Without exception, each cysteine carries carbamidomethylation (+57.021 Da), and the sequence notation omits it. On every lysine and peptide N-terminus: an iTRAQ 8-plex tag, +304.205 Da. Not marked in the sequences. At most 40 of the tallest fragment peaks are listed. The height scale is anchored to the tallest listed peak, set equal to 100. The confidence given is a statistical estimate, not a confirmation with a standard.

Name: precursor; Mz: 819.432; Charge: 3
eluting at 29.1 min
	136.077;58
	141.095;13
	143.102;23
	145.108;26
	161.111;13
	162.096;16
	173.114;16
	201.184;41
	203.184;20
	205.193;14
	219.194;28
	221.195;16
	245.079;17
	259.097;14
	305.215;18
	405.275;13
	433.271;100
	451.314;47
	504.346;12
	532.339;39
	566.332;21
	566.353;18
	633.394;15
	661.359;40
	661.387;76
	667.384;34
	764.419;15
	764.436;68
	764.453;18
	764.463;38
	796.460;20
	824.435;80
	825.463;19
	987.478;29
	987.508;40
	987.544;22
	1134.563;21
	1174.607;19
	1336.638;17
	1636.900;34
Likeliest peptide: QVEYYFSDENLPTDK (0.99)
Modified residues: only the fixed ones
Formula: C97[13C]14H166N24[15N]2O36
Explained intensity: 52%
Bonds covered: 11 of 14
Measured neutral mass: 2455.274 Da
Fragment ions:
136.077 → Imm-Y
245.079 → int. DE
305.215 → whole tag
405.275 → a1
433.271 → b1
451.314 → y1
504.346 → a2
532.339 → b2
566.353 → y2
633.394 → a3
661.387 → b3
667.384 → y3
764.453 → y4
824.435 → b4
987.508 → b5
1134.563 → b6
1336.638 → b8

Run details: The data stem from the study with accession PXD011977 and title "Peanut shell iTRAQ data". Taxonomy: Arachis hypogaea. Experimental condition: run type: fraction series; material: shell; extract: high-pH reversed-phase peptide fraction; itraq channels: mixed treatment conditions. The proteins had been digested by trypsin. The spectra were recorded on TripleTOF 5600.